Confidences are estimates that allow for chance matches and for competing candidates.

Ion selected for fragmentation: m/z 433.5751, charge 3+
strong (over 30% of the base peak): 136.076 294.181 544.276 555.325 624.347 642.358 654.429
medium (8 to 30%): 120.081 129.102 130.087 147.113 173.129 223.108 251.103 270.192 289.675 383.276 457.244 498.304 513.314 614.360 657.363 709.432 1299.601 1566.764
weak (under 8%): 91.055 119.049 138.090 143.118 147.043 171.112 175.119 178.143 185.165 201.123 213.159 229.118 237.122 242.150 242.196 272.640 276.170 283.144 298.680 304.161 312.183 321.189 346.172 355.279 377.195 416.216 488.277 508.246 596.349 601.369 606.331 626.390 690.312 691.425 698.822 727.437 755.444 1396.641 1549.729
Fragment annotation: 120.081 (imm(F)), 129.102 (y1-H2O), 130.087 (y1-NH3), 136.076 (imm(Y)), 147.113 (y1), 173.129 (int SI-CO), 201.123 (int SI), 223.108 (int SY-CO), 229.118 (int ID), 242.196 (a2), 251.103 (int SY), 270.192 (b2), 272.640 (y4^2), 276.170 (y2-H2O), 294.181 (y2), 355.279 (a3), 383.276 (b3), 457.244 (y3), 498.304 (b4), 544.276 (y4), 555.325 (b5), 614.360 (a6), 624.347 (b6-H2O), 642.358 (b6), 657.363 (y5), 755.444 (b7)
What it could be:
#1 RLIDGSISYFK (prob. 99%)
PTMs: none
Monoisotopic mass: 1297.7030 Da
Bonds covered: 9 of 10
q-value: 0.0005
Species: Arabidopsis thaliana
Precursor neutral mass: 1297.703 Da
Order not shown by the fragments: R1-L2

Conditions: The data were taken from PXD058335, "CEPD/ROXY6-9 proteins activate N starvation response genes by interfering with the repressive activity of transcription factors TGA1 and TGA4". Sample source (organism): Arabidopsis thaliana. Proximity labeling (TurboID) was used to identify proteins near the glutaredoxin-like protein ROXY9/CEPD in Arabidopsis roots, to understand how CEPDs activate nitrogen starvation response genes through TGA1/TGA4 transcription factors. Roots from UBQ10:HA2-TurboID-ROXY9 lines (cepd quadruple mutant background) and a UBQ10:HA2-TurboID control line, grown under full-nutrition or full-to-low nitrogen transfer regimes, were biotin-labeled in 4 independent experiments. Sample details: strain: Col-0; material: root; treatment: biotin 150 µM, 1 h; extract: streptavidin pull-down of biotinylated proteins. The proteins underwent trypsin digestion. Mass spectrometer used: Q Exactive HF. The software merged each recognised isotope cluster into one peak at charge 1.